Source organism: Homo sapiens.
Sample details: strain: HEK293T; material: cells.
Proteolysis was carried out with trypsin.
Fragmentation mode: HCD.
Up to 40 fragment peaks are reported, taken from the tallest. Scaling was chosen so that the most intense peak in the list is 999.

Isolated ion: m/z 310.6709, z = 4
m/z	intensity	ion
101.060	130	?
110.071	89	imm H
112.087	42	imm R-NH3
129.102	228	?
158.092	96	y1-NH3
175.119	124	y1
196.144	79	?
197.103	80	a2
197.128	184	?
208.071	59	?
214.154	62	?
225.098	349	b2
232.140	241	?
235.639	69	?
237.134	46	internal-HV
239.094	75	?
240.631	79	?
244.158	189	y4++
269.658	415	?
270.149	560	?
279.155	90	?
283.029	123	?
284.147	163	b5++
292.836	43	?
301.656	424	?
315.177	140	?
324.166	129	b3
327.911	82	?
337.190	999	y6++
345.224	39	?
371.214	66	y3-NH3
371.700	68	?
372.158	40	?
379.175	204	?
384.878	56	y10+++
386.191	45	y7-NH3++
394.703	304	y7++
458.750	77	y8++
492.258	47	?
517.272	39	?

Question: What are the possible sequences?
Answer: SHVKN[Deamidated]GEVGRR
Confidence: high

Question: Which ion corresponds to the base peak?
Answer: m/z 337.190, ion y6++, the last 6 residues (GEVGRR), charge 2+.

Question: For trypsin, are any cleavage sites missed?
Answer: Yes, 2: after K4 and R10.

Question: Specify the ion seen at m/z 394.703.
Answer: m/z 394.703 corresponds to y7++, i.e. the last 7 residues (NGEVGRR), charge 2+.

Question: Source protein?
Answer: Serine/arginine repetitive matrix protein 1 (SRRM1, Q8IYB3), residues 510 to 520.